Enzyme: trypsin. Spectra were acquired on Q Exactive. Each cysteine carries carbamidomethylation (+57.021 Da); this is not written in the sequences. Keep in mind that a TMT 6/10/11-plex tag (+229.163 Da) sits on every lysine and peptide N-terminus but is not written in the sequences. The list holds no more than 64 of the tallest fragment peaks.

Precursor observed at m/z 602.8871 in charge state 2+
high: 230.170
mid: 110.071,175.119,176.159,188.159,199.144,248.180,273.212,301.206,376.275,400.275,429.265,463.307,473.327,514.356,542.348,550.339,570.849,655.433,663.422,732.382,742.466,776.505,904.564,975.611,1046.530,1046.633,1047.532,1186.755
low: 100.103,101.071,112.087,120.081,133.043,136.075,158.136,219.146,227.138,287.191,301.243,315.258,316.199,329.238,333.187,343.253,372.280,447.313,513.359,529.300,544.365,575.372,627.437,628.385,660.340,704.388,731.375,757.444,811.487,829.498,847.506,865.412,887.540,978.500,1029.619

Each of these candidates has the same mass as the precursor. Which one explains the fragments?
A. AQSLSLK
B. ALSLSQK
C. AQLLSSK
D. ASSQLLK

Best fit: C

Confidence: 99%
Peak assignments: intact tag = 230.170, y1 = 376.275, y3 = 550.339, b2 = 429.265, b1 = 301.206, b3 = 542.348, y4 = 663.422, b4 = 655.433, y5 = 776.505, a1 = 273.212, y2 = 463.307, y6 = 904.564, b5 = 742.466, a3 = 514.356, b6 = 829.498, y6-NH3 = 887.540, a4 = 627.437, imm Q = 101.071, b6-H2O = 811.487